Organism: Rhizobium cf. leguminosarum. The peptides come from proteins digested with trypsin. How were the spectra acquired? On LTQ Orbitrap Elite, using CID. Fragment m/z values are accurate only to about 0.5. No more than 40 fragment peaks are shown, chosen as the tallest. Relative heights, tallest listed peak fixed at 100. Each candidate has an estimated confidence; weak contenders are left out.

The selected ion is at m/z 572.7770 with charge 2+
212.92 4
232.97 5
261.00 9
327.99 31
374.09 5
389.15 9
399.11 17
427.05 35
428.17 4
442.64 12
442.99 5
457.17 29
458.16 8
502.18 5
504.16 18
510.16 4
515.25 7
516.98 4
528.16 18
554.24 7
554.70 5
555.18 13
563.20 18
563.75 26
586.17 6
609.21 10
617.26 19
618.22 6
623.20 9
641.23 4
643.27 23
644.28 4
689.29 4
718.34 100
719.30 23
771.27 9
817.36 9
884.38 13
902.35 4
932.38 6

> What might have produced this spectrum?
DPDVTIDVDR, 99%

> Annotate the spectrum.
718.34 = y6, 427.05 = b4, 327.99 = b3, 563.75 = precursor-H2O 2+, 719.30 = y6 M+1, 617.26 = y5, 504.16 = y4, 528.16 = b5, 399.11 = a4, 389.15 = y3, 623.20 = b6-H2O, 817.36 = y7, 515.25 = y9 2+, 618.22 = y5 M+1, 932.38 = y8, 428.17 = b4 M+1, 212.92 = b2, 641.23 = b6, 510.16 = b5-H2O

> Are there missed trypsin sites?
No missed sites.

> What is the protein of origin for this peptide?
Sugar ABC transporter substrate-binding protein (A4U53_10575, A0A179B9H7, Rhizobium leguminosarum), residues 105 to 114; number of other genes with the same peptide: 11.